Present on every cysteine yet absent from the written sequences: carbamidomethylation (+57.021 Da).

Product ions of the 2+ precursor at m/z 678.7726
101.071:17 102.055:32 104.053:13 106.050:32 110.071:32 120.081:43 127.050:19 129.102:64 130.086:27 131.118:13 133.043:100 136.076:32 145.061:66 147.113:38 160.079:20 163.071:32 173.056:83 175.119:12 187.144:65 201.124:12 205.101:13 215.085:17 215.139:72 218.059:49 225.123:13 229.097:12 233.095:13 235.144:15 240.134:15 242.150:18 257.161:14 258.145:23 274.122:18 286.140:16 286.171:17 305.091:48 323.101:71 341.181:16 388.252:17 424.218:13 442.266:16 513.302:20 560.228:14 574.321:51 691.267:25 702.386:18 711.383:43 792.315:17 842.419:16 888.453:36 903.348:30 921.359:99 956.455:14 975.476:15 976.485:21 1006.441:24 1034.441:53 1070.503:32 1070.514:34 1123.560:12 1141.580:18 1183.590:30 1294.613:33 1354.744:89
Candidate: VYCHMTEICGS
Certainty: near certain, 99%
Modified residues: only the fixed ones; Formula: C55H85N15O19S3; Monoisotopic mass: 1355.5308 Da; Precursor mass error: -0.1 ppm; Precursor neutral mass: 1355.531 Da; Specificity: one end was not made by the enzyme; Order not fixed by the main ion series: V1-H4
Explained peaks:
| m/z | ion |
|---|---|
| 133.043 | imm(C(cam)) |
| 921.359 | b7 |
| 323.101 | y3 |
| 145.061 | y2-18 |
| 1034.441 | b8 |
| 305.091 | y3-18 |
| 136.076 | imm(Y) |
| 102.055 | imm(E) |
| 110.071 | imm(H) |
| 106.050 | y1 |
| 163.071 | y2 |
| 903.348 | b7-18 |
| 691.267 | b5 |
| 1006.441 | a8 |
| 792.315 | b6 |
| 235.144 | a2 |
| 560.228 | b4 |
| 104.053 | imm(M) |

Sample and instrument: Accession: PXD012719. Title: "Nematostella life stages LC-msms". Taxonomy: Nematostella vectensis. Proteins were cut into peptides with trypsin. Recorded on Q Exactive. These are deconvoluted peaks, so an ion of higher charge, the precursor included, can appear at its 1+ m/z.